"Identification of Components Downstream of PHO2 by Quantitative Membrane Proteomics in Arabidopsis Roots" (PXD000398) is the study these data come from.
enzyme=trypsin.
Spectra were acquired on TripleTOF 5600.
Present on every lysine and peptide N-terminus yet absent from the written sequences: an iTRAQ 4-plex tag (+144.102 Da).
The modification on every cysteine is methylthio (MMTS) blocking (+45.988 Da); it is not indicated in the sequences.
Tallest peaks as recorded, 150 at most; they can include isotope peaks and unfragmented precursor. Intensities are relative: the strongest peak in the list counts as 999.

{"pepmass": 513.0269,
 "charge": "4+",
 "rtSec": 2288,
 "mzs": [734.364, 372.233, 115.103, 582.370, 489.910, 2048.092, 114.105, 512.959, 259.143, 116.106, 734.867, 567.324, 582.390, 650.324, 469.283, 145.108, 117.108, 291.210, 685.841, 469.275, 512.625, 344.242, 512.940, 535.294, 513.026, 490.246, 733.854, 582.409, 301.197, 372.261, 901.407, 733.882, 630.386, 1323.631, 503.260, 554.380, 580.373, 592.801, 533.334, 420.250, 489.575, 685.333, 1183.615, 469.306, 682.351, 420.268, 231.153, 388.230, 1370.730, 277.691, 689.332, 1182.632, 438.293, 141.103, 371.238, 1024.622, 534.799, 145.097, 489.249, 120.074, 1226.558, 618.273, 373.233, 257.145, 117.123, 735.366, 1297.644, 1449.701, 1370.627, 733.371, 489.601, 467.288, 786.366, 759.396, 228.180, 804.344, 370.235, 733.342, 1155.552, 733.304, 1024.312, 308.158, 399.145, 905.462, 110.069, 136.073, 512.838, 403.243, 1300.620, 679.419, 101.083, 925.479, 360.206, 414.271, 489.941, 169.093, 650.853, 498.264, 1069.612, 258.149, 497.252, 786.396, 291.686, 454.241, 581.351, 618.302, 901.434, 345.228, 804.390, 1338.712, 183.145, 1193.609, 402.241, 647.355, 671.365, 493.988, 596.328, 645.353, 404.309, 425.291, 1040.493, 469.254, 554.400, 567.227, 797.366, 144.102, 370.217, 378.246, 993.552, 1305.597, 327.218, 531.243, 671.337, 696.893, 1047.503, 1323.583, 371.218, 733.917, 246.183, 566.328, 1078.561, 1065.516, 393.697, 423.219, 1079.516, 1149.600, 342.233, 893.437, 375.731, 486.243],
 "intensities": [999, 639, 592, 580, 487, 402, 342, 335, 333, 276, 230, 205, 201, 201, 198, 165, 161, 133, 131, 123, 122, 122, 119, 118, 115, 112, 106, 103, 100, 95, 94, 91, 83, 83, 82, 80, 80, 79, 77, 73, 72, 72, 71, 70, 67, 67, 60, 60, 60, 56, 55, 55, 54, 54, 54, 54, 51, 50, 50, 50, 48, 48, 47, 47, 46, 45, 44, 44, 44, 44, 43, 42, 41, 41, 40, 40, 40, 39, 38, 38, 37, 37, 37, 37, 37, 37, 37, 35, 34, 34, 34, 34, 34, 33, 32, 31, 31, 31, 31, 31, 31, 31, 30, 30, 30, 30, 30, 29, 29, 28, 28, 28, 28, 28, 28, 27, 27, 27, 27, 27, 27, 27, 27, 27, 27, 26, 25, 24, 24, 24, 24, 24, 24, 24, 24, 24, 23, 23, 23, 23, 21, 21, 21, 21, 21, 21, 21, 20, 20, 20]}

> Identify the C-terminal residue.
That is glutamate (E).

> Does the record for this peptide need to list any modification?
No reportable modification.

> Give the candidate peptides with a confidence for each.
NLPIPADDKDDFKE (confident, 99%)

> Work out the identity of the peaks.
420.250: y(2), 567.324: y(3), 682.351: y(4), 797.366: y(5), 535.294: y(6)^2, 592.801: y(7)^2, 650.324: y(8)^2, 685.841: y(9)^2, 734.364: y(10)^2, 489.910: y(10)^3, 372.233: b(2), 469.283: b(3), 582.370: b(4), 679.419: b(5), 402.241: y(2)-H2O, 1449.701: y(10)-H2O, 733.371: b(11)-NH3^2, 231.153: a(1), 344.242: a(2), 554.380: a(4), 513.026: precursor^4, 388.230: DK internal, 503.260: DDK internal, 145.108: cleaved tag, 114.105: reporter ion, 115.103: reporter ion, 116.106: reporter ion, 117.108: reporter ion, 117.123: reporter ion, 373.233: b(2) isotope, 490.246: y(10)^3 isotope, 734.867: y(10)^2 isotope, 735.366: y(10)^2 2nd isotope

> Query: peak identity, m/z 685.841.
Ion: y(9)^2. m/z: 685.841. Corresponds to the last 9 residues (ADDKDDFKE), charge 2+.

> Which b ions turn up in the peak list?
b2, b3, b4 and b5.

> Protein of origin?
Sodium/pyruvate cotransporter BASS2, chloroplastic (BASS2, Q1EBV7), residues 396 to 409 (not unique: other genes encoding it, 1).

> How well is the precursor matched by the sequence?
Computed m/z 513.0271, giving -0.3 ppm error.